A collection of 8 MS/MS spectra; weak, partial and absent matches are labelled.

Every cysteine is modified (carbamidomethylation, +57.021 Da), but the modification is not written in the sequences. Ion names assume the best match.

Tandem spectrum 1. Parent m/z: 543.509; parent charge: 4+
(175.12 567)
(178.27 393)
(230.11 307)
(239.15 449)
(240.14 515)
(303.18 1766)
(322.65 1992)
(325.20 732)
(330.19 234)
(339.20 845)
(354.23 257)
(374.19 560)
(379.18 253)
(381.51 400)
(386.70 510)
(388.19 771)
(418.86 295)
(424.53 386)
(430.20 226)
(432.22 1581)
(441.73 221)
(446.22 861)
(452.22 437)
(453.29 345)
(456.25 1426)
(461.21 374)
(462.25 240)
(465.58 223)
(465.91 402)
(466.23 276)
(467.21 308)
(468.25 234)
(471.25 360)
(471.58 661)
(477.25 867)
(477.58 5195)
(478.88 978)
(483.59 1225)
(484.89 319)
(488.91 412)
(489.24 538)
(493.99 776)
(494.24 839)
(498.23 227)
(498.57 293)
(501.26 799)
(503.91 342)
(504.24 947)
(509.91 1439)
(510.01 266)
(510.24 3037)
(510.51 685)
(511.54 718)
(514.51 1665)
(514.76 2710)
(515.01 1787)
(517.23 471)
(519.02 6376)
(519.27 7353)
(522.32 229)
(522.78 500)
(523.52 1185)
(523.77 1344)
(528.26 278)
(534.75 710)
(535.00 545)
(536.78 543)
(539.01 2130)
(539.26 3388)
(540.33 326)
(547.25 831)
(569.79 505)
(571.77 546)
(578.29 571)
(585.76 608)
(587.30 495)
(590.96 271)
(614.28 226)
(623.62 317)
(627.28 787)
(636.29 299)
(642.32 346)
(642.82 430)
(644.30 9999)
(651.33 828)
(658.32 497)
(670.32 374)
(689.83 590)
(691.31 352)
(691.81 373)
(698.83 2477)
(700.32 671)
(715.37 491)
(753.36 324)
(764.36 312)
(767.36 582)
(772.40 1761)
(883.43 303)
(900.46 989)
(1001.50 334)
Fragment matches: 175.12 [y1] | 303.18 [y2] | 432.22 [y3] | 547.25 [y4] | 644.30 [y5] | 322.65 [y5(2+)] | 772.40 [y6] | 386.70 [y6(2+)] | 900.46 [y7] | 1001.50 [y8] | 501.26 [y8(2+)] | 569.79 [y9(2+)] | 670.32 [y11(2+)] | 698.83 [y12(2+)] | 466.23 [y12(3+)] | 767.36 [y13(2+)] | 388.19 [b6(2+)] | 517.23 [b9(2+)] | 585.76 [b10(2+)] | 636.29 [b11(2+)] | 424.53 [b11(3+)] | 700.32 [b12(2+)] | 467.21 [b12(3+)] | 764.36 [b13(2+)] | 509.91 [b13(3+)] | 623.62 [b16(3+)] | 627.28 [y5-17] | 883.43 [y7-17] | 441.73 [y7-18(2+)] | 689.83 [y12-18(2+)] | 354.23 [b3-98] | 453.29 [b4-98] | 540.33 [b5-98] | 339.20 [b6-98(2+)] | 379.18 [b6-18(2+)] | 468.25 [b9-98(2+)] | 536.78 [b10-98(2+)] | 587.30 [b11-98(2+)] | 651.33 [b12-98(2+)] | 691.31 [b12-18(2+)] | 715.37 [b13-98(2+)] | 519.02 [p-98(4+)] | 539.01 [p-18(4+)] | 539.26 [p-17(4+)] | 230.11 [int TQ] | 519.27 [p-98(4+) isotope] | 691.81 [b12-18(2+) isotope]
Sequences that fit: {"KRS[+79.9663]VSHGSNHTQKPDEQR": "75%", "KRSVS[+79.9663]HGSNHTQKPDEQR": "20%"}

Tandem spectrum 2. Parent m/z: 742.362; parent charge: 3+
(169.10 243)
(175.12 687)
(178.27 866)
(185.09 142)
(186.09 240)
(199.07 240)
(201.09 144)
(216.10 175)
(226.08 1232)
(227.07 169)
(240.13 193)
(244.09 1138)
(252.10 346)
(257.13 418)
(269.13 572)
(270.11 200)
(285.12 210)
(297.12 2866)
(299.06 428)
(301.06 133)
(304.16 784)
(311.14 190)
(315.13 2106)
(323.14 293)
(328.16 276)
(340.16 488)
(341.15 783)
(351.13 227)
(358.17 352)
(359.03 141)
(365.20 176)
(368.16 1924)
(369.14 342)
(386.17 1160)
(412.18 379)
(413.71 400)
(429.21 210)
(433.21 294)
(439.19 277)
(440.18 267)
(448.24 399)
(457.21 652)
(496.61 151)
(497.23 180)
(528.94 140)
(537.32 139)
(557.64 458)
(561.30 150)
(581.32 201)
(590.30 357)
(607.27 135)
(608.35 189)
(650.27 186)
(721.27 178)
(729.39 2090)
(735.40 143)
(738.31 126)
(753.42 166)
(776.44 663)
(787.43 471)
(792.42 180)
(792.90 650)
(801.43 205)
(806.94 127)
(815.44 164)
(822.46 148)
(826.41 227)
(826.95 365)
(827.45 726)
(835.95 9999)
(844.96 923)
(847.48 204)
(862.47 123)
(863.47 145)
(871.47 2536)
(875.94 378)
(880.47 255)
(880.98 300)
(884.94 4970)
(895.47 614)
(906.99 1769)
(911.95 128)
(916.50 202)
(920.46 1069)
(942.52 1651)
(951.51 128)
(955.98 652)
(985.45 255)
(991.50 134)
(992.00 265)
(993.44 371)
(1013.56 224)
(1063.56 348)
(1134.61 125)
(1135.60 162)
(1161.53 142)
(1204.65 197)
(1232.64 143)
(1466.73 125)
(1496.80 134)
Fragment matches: 175.12 [y1] | 304.16 [y2] | 433.21 [y3] | 561.30 [y4] | 729.39 [y6] | 365.20 [y6(2+)] | 993.44 [y8] | 497.23 [y8(2+)] | 1161.53 [y10] | 792.90 [y14(2+)] | 884.94 [y16(2+)] | 920.46 [y17(2+)] | 955.98 [y18(2+)] | 991.50 [y19(2+)] | 244.09 [b2] | 315.13 [b3] | 386.17 [b4] | 457.21 [b5] | 1232.64 [b13] | 895.47 [y8-98] | 448.24 [y8-98(2+)] | 1063.56 [y10-98] | 787.43 [y15-98(2+)] | 835.95 [y16-98(2+)] | 875.94 [y16-18(2+)] | 871.47 [y17-98(2+)] | 911.95 [y17-17(2+)] | 906.99 [y18-98(2+)] | 942.52 [y19-98(2+)] | 226.08 [b2-18] | 227.07 [b2-17] | 297.12 [b3-18] | 368.16 [b4-18] | 369.14 [b4-17] | 439.19 [b5-18] | 440.18 [b5-17] | 216.10 [a2] | 358.17 [a4] | 429.21 [a5] | 1204.65 [a13] | 169.10 [int AP] | 185.09 [int PS] | 186.09 [int NA] | 240.13 [int AAP] | 257.13 [int NAA] | 328.16 [int NAAA] | 537.32 [int PSPVR] | 608.35 [int PSPVRA] | 992.00 [y19(2+) isotope]
Sequences that fit: {"ENAAAPSPVRAPAPS[+79.9663]PAKEER": "99%"}
Share of listed intensity explained: 76%

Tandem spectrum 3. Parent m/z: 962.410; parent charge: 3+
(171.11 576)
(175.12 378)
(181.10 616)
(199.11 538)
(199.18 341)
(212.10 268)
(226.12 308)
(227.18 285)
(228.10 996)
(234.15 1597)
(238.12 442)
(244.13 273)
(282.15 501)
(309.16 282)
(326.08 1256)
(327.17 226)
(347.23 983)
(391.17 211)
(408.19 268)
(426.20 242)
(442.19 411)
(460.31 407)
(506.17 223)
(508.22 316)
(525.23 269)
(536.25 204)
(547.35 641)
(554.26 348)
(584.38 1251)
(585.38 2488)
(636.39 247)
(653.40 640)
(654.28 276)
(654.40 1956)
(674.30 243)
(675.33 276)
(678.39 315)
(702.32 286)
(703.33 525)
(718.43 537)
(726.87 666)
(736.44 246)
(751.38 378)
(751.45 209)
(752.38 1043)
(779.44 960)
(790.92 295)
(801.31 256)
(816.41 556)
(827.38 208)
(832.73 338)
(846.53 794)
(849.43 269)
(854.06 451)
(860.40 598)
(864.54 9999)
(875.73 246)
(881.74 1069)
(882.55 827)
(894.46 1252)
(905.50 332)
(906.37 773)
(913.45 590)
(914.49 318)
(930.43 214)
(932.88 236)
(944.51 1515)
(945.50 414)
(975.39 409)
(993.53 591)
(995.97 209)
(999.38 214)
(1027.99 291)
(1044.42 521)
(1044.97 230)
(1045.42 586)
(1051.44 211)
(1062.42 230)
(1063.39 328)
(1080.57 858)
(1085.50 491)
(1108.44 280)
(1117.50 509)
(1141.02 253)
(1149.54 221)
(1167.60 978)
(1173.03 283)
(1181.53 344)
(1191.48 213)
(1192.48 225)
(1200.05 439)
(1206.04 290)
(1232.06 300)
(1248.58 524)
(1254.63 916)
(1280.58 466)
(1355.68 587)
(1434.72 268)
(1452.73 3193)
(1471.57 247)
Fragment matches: 234.15 [y2] | 347.23 [y3] | 460.31 [y4] | 547.35 [y5] | 678.39 [y6] | 779.44 [y7] | 894.46 [y8] | 993.53 [y9] | 1080.57 [y10] | 1167.60 [y11] | 1254.63 [y12] | 1355.68 [y13] | 1452.73 [y14] | 726.87 [y14(2+)] | 790.92 [y15(2+)] | 1117.50 [y20(2+)] | 1181.53 [y21(2+)] | 1232.06 [y22(2+)] | 1280.58 [y23(2+)] | 854.06 [y23(3+)] | 326.08 [b3] | 1434.72 [y14-18] | 1085.50 [y20-64(2+)] | 1149.54 [y21-64(2+)] | 1173.03 [y21-17(2+)] | 1200.05 [y22-64(2+)] | 1248.58 [y23-64(2+)] | 228.10 [b3-98] | 426.20 [b5-98] | 506.17 [b5-18] | 554.26 [b6-98] | 309.16 [int PTQ-18] | 327.17 [int PTQ] | 391.17 [int M[+15.9949]DK] | 442.19 [int PTQD]
Sequences that fit: {"SGT[+79.9663]PTQDEM[+15.9949]M[+15.9949]DKPTSSSVDTMSLLSK": "65%", "S[+79.9663]GTPTQDEM[+15.9949]M[+15.9949]DKPTSSSVDTMSLLSK": "35%"}

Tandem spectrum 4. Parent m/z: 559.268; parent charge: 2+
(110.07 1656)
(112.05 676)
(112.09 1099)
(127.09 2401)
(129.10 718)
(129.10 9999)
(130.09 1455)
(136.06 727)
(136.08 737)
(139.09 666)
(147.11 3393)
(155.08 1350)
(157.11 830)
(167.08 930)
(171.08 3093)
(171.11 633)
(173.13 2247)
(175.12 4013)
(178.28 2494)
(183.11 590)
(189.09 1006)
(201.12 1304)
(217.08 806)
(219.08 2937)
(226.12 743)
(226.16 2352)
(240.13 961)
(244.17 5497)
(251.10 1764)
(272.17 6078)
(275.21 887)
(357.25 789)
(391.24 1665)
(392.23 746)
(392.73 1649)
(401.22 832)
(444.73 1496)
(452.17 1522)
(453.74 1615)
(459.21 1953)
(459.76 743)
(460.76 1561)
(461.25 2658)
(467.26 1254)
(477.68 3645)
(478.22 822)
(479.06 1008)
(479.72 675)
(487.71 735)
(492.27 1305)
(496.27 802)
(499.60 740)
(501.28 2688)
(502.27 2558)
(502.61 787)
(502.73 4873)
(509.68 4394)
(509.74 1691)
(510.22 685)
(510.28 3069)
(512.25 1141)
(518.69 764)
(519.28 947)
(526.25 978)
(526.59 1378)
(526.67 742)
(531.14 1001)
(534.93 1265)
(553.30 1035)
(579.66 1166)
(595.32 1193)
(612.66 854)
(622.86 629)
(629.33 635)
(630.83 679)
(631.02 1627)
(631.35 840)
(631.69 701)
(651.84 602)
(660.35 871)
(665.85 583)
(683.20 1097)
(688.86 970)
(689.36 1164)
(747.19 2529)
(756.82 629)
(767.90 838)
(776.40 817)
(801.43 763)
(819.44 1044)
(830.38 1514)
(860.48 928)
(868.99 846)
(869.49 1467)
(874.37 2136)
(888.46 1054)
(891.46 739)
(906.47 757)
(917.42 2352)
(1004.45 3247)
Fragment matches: 147.11 [y1] | 391.24 [y3] | 830.38 [y7] | 917.42 [y8] | 459.21 [y8(2+)] | 1004.45 [y9] | 502.73 [y9(2+)] | 201.12 [b2] | 129.10 [y1-18] | 130.09 [y1-17] | 819.44 [y8-98] | 906.47 [y9-98] | 453.74 [y9-98(2+)] | 183.11 [b2-18] | 629.33 [b7-98] | 173.13 [a2] | 510.28 [p-98(2+)] | 392.23 [y3 isotope]
Sequences that fit: {"ISSGKSS[+79.9663]PFK": "50%", "ISSGKS[+79.9663]SPFK": "35%", "ISSGKS[+79.9663]SFPK": "15%"}

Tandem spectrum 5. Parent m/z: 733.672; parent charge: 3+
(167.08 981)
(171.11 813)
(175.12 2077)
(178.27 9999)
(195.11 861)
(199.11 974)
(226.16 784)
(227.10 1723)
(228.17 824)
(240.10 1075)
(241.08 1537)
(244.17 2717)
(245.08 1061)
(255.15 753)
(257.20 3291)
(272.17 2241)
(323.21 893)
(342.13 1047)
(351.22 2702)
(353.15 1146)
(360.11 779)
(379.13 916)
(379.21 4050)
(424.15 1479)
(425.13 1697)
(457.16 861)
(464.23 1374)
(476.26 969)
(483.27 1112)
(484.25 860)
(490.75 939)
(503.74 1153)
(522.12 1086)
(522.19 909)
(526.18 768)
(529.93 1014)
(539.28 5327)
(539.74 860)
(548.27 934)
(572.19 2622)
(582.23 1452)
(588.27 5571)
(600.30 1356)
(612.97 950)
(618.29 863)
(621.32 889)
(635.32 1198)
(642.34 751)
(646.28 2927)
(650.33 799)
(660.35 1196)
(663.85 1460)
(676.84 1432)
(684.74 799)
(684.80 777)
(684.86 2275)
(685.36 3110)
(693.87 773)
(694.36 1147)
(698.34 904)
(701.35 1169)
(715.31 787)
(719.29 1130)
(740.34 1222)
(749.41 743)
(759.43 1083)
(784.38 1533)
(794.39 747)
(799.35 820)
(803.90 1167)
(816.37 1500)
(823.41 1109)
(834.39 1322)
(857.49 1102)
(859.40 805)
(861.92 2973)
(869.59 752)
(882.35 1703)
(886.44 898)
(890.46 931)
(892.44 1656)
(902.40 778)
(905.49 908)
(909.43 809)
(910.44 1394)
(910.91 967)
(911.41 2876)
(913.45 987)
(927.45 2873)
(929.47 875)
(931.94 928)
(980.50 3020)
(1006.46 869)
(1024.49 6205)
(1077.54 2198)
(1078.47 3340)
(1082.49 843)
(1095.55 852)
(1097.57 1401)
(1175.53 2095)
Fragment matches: 244.17 [y2] | 582.23 [y5] | 719.29 [y6] | 882.35 [y7] | 1078.47 [y9] | 539.74 [y9(2+)] | 1175.53 [y10] | 588.27 [y10(2+)] | 910.91 [y16(2+)] | 171.11 [b2] | 379.21 [b4] | 476.26 [b5] | 660.35 [b7] | 823.41 [b8] | 910.44 [b9] | 1024.49 [b10] | 226.16 [y2-18] | 484.25 [y5-98] | 621.32 [y6-98] | 784.38 [y7-98] | 980.50 [y9-98] | 490.75 [y9-98(2+)] | 1077.54 [y10-98] | 539.28 [y10-98(2+)] | 861.92 [y16-98(2+)] | 642.34 [b7-18] | 892.44 [b9-18] | 503.74 [b10-18(2+)] | 650.33 [b13-18(2+)] | 351.22 [a4] | 646.28 [int PPSYSN]
Sequences that fit: {"GLAHPPSYSNPPVYHGNS[+79.9663]PK": "99%"}
Share of listed intensity explained: 41%

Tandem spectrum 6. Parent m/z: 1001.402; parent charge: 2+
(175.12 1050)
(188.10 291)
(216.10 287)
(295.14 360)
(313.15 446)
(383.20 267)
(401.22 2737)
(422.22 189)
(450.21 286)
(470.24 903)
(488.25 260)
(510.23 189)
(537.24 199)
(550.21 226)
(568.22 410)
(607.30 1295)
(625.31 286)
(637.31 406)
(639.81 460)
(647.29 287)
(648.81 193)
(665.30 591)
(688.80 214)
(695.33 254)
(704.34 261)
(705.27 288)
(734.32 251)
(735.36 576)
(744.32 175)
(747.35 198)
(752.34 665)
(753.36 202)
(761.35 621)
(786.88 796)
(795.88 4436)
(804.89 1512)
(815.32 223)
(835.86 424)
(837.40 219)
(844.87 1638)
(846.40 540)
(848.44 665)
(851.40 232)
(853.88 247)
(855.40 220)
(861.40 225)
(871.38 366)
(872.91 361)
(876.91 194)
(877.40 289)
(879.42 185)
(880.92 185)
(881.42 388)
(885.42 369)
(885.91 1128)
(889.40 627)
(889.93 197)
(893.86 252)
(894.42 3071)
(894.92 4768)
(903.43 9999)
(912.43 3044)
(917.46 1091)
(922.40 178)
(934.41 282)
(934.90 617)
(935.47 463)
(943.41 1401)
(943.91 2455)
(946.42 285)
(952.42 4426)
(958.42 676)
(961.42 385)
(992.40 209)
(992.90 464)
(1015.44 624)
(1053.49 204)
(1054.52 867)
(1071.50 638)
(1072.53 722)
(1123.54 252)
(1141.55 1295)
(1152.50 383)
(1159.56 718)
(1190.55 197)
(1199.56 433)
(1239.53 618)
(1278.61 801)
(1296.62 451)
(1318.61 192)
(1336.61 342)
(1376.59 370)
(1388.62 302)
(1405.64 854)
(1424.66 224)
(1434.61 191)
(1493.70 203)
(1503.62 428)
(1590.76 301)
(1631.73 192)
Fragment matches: 175.12 [y1] | 401.22 [y3] | 568.22 [y4] | 705.27 [y5] | 946.42 [y7] | 893.86 [y14(2+)] | 216.10 [b2] | 313.15 [b3] | 1434.61 [b12] | 383.20 [y3-18] | 470.24 [y4-98] | 550.21 [y4-18] | 607.30 [y5-98] | 735.36 [y6-98] | 815.32 [y6-18] | 848.44 [y7-98] | 935.47 [y8-98] | 1015.44 [y8-18] | 1072.53 [y9-98] | 1152.50 [y9-18] | 1159.56 [y10-98] | 1239.53 [y10-18] | 1296.62 [y11-98] | 1376.59 [y11-18] | 648.81 [y11-98(2+)] | 688.80 [y11-18(2+)] | 844.87 [y14-98(2+)] | 295.14 [b3-18] | 510.23 [b5-98] | 647.29 [b6-98] | 734.32 [b7-98] | 871.38 [b8-98] | 958.42 [b9-98] | 1071.50 [b10-98] | 1199.56 [b11-98] | 1336.61 [b12-98] | 1503.62 [b13-98] | 188.10 [a2] | 952.42 [p-98(2+)] | 992.40 [p-18(2+)] | 992.90 [p-17(2+)]
Sequences that fit: {"NTPS[+79.9663]QHSHSIQHS[+79.9663]PER": "70%", "NTPSQHSHS[+79.9663]IQHS[+79.9663]PER": "10%", "NTPSQHS[+79.9663]HSIQHS[+79.9663]PER": "10%", "NT[+79.9663]PSQHSHSIQHS[+79.9663]PER": "10%"}

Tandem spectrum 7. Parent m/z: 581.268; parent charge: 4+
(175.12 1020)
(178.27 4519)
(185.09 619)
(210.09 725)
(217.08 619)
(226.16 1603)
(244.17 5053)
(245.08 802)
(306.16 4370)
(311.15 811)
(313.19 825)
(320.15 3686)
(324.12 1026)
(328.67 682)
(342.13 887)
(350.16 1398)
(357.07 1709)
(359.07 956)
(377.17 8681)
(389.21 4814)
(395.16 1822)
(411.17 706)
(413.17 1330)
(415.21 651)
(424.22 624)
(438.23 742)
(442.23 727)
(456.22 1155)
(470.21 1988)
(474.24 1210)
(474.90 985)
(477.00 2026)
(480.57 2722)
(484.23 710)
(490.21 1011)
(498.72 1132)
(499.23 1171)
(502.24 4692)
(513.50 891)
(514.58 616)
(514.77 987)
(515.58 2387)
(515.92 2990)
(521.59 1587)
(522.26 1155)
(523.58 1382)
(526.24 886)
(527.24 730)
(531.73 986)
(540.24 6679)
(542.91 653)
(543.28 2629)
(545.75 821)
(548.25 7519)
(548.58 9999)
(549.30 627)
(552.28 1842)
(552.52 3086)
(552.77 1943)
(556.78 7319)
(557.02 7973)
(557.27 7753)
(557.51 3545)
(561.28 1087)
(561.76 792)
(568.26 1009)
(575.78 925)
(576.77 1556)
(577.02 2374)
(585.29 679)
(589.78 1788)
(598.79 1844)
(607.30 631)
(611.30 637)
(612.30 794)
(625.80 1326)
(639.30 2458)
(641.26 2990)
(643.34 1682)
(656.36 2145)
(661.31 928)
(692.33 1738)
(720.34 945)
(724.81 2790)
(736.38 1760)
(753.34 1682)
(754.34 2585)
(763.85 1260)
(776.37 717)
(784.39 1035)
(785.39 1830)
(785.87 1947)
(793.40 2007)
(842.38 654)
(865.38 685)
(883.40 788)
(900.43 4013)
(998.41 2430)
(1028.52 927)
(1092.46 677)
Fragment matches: 244.17 [y2] | 411.17 [y3] | 641.26 [y5] | 754.34 [y6] | 998.41 [y8] | 692.33 [y12(2+)] | 842.38 [y14(2+)] | 415.21 [b5] | 502.24 [b6] | 639.30 [b7] | 320.15 [b7(2+)] | 753.34 [b8] | 377.17 [b8(2+)] | 470.21 [b9(2+)] | 498.72 [b10(2+)] | 598.79 [b12(2+)] | 720.34 [b14(2+)] | 480.57 [b14(3+)] | 523.58 [b15(3+)] | 561.28 [b16(3+)] | 226.16 [y2-18] | 313.19 [y3-98] | 543.28 [y5-98] | 656.36 [y6-98] | 865.38 [y7-18] | 900.43 [y8-98] | 1028.52 [y9-98] | 514.77 [y9-98(2+)] | 643.34 [y12-98(2+)] | 736.38 [y13-98(2+)] | 793.40 [y14-98(2+)] | 484.23 [b6-18] | 311.15 [b7-18(2+)] | 490.21 [b10-17(2+)] | 540.24 [b11-18(2+)] | 589.78 [b12-18(2+)] | 474.24 [a6] | 611.30 [a7] | 556.78 [p-98(4+)] | 576.77 [p-18(4+)] | 577.02 [p-17(4+)] | 217.08 [int DE-28] | 245.08 [int DE] | 499.23 [b10(2+) isotope] | 557.02 [p-98(4+) isotope] | 557.27 [p-98(4+) 2nd isotope] | 557.51 [p-98(4+) 3rd isotope]
Sequences that fit: {"RGGSGSHNWGTVKDELTES[+79.9663]PK": "98%"}
Share of listed intensity explained: 56%

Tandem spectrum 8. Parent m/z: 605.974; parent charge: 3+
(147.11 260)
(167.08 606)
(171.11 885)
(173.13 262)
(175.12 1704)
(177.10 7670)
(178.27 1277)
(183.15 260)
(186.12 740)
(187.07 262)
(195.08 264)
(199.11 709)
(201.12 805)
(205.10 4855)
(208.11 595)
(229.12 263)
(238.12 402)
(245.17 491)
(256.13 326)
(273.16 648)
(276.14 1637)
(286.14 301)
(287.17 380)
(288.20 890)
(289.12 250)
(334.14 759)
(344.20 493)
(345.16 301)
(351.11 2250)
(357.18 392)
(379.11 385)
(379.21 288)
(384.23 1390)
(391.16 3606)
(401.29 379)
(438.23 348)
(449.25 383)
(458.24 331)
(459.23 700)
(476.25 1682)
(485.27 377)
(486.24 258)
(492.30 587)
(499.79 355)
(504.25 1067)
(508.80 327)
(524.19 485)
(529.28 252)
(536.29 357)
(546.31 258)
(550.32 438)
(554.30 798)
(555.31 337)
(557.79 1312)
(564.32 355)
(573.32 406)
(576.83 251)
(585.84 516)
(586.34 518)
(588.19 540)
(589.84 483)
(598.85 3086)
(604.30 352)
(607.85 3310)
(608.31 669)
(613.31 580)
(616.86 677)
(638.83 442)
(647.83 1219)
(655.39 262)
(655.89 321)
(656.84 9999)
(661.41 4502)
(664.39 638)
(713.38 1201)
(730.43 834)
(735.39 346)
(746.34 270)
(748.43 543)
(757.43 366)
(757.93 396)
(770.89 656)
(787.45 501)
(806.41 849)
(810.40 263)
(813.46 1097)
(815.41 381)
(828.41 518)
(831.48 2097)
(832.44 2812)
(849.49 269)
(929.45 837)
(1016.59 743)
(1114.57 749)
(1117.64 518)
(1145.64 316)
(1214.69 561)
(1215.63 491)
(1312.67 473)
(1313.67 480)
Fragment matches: 175.12 [y1] | 288.20 [y2] | 401.29 [y3] | 661.41 [y5] | 828.41 [y6] | 929.45 [y7] | 529.28 [y8(2+)] | 1114.57 [y9] | 557.79 [y9(2+)] | 1215.63 [y10] | 608.31 [y10(2+)] | 1312.67 [y11] | 656.84 [y11(2+)] | 713.38 [y12(2+)] | 770.89 [y13(2+)] | 806.41 [y14(2+)] | 205.10 [b2] | 276.14 [b3] | 391.16 [b4] | 504.25 [b5] | 730.43 [y6-98] | 810.40 [y6-18] | 831.48 [y7-98] | 1016.59 [y9-98] | 508.80 [y9-98(2+)] | 1117.64 [y10-98] | 1214.69 [y11-98] | 607.85 [y11-98(2+)] | 647.83 [y11-18(2+)] | 664.39 [y12-98(2+)] | 757.43 [y14-98(2+)] | 486.24 [b5-18] | 177.10 [a2] | 476.25 [a5] | 171.11 [int PT-28] | 186.12 [int GK] | 187.07 [int AD] | 199.11 [int PT] | 201.12 [int DI-28] | 229.12 [int DI] | 238.12 [int PTG-18] | 256.13 [int PTG] | 287.17 [int TGK] | 334.14 [int FAD] | 384.23 [int PTGK] | 485.27 [int PTGKT] | 757.93 [y14-98(2+) isotope] | 1313.67 [y11 isotope]
Sequences that fit: {"GFADIPTGKTS[+79.9663]PYILR": "98%"}
Share of listed intensity explained: 69%

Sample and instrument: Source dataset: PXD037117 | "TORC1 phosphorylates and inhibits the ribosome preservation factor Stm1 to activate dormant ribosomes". Species in the dataset: Saccharomyces cerevisiae and Homo sapiens. The study asks how TORC1 controls dormant ribosomes held by the preservation factor Stm1 under rapamycin or nitrogen starvation, and whether TORC1 phosphorylates Stm1 on re-feeding; the mammalian ortholog SERBP1 is also studied. MS used: Orbitrap Fusion Lumos.